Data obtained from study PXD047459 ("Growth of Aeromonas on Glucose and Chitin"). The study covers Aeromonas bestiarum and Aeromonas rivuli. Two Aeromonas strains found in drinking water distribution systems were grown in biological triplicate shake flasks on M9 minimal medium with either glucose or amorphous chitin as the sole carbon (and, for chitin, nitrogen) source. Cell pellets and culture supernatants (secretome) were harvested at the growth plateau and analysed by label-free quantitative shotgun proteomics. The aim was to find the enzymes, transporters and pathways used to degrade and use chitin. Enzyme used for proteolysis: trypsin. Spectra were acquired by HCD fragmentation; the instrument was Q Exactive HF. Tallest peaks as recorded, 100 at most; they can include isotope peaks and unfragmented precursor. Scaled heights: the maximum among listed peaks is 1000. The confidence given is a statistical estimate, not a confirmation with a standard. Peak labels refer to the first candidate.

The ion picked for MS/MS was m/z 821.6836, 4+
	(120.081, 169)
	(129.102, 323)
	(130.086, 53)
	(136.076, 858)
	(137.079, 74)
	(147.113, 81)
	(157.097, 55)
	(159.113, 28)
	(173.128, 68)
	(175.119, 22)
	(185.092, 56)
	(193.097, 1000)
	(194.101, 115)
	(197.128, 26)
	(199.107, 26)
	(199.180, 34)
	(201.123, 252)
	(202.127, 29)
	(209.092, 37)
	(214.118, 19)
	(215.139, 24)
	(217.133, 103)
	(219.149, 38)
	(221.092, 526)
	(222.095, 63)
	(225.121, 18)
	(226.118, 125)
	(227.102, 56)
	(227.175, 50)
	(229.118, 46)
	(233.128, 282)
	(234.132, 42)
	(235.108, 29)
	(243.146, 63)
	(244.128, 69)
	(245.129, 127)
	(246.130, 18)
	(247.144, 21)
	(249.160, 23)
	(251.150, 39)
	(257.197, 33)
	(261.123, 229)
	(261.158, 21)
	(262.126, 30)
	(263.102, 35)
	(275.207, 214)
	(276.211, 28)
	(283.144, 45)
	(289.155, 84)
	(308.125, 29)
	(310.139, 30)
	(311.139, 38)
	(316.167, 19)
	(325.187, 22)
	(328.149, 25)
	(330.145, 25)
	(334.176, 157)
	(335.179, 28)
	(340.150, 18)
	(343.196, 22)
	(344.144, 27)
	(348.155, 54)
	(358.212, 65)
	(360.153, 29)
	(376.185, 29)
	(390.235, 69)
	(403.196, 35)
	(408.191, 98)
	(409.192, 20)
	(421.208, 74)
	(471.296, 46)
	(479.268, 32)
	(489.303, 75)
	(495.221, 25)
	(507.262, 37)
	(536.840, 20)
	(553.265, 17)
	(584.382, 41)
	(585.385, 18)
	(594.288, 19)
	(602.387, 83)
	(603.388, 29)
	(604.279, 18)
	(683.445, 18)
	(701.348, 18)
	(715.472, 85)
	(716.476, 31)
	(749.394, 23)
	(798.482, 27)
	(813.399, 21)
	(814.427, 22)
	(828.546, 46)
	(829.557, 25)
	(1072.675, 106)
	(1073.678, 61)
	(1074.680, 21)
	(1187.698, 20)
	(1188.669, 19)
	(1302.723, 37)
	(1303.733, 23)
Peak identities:
a2 193.097
Y immonium 136.076
b2 221.092
y1-H2O 129.102
internal-PY-CO 233.128
internal-LS 201.123
internal-PY 261.123
y2 275.207
F immonium 120.081
b3 334.176
internal-PF 245.129
a2 isotope 194.101
y9 1072.675
internal-PF-CO 217.133
internal-PYF 408.191
y6 715.472
y5 602.387
y1 147.113
y4 489.303
Y immonium isotope 137.079
b4 421.208
internal-DK 244.128
y3 390.235
internal-LS-CO 173.128
internal-PFI 358.212
b2 isotope 222.095
internal-NK 243.146
y9 isotope 1073.678
internal-SP 185.092
internal-PE 227.102
internal-SP-CO 157.097
internal-SPY 348.155
y1-NH3 130.086
internal-IL 227.175
internal-VE 229.118
y4-H2O 471.296
internal-YF-CO 283.144
internal-PY-CO isotope 234.132
internal-PFILL 584.382
internal-FV-CO 219.149
internal-YF 311.139
internal-PYFV 507.262
internal-PE-H2O 209.092
y11 1302.723
b4-H2O 403.196
internal-IL-CO 199.180
y2-H2O 257.197
y6 isotope 716.476
internal-PY isotope 262.126
internal-PET-H2O 310.139
internal-DPF 360.153
y5 isotope 603.388
internal-LS isotope 202.127
b3 isotope 335.179
y2 isotope 276.211
internal-LDD 344.144
internal-PE-CO 199.107
internal-SPYF 495.221
internal-SPY-H2O 330.145
internal-PET 328.149
internal-PYFVNK 749.394
y11 isotope 1303.733
internal-VDK 343.196
internal-FI 261.158
internal-FV 247.144
y9 2nd isotope 1074.680
y10 1187.698
y9^2+ 536.840
internal-PYF isotope 409.192
internal-VN 214.118
b3-H2O 316.167
internal-PFILL isotope 585.385
internal-PF isotope 246.130
internal-PFILLV 683.445
Proposed peptides:
1) GYLSPYFVNKPETGSVELDDPFILLVDKK 99%
Mods: none
Chemical formula: C154H235N33O46
Calculated mass: 3282.7064 Da
Explained intensity: 90%
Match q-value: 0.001
Neutral mass: 3282.705 Da